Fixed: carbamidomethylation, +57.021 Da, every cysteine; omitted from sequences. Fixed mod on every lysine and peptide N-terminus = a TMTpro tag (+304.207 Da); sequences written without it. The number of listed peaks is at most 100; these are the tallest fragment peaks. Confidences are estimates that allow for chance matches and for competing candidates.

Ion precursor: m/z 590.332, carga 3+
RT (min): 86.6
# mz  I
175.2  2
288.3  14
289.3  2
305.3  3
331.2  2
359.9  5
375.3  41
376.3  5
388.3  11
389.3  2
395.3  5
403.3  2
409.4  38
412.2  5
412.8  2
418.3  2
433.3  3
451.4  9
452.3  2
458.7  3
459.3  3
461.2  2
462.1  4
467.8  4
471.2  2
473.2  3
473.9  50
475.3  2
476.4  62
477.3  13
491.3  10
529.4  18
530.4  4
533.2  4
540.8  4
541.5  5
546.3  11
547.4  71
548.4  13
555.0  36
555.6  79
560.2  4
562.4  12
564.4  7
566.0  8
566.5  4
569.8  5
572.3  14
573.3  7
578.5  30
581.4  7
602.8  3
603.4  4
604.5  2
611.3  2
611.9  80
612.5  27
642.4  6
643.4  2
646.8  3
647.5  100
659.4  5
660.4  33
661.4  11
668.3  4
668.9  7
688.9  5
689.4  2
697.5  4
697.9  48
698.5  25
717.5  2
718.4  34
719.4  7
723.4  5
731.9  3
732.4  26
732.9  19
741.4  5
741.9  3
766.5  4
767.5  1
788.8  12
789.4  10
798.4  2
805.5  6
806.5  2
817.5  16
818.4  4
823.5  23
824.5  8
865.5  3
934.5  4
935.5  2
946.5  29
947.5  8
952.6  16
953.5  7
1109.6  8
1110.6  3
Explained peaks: 647.5 [b10²⁺]; 611.9 [b9²⁺]; 555.6 [b8²⁺]; 547.4 [y5]; 476.4 [y4]; 473.9 [b7²⁺]; 697.9 [b11²⁺]; 375.3 [y3]; 409.4 [b6²⁺]; 555.0 [y10²⁺]; 718.4 [b5]; 660.4 [y6]; 946.5 [b7]; 732.4 [b12-H2O²⁺]; 823.5 [y7]; 529.4 [y5-H2O]; 952.6 [y8]; 817.5 [b6]; 288.3 [y2]; 548.4 [y5 M+1]; 477.3 [y4 M+1]; 947.5 [b7 M+1]; 824.5 [y7 M+1]; 1109.6 [b8]; 953.5 [y8 M+1]; 719.4 [b5 M+1]; 642.4 [y6-H2O]; 805.5 [y7-H2O]; 376.3 [y3 M+1]; 412.2 [y7²⁺]; 741.4 [b12²⁺]; 818.4 [b6 M+1]; 934.5 [y8-H2O]; 1110.6 [b8 M+1]; 459.3 [y4-NH3]; 175.2 [y1]; 935.5 [y8-H2O M+1]; 418.3 [b1]
Shortlist:
1) IDAGGVEYLATSLR, very strong
Mods: only the fixed ones
Monoisotopic mass: 1767.9692 Da
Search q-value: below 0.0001
Protein: 5'-nucleotidase (KY5_3801c, A0A291QAT5)
Location: 90-103
Taxon: Streptomyces formicae
Measured neutral mass: 1767.974 Da
Order not shown by the fragments: D2-G4

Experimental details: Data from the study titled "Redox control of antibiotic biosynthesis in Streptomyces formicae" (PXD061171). The sample derives from Streptomyces formicae. Recorded for this sample: material: whole-cell biomass; medium: SFM agar; time: 5 days growth. enzyme=trypsin. Note that the data were acquired on Orbitrap Eclipse with CID fragmentation. Expect fragment mass errors of up to 0.5 m/z.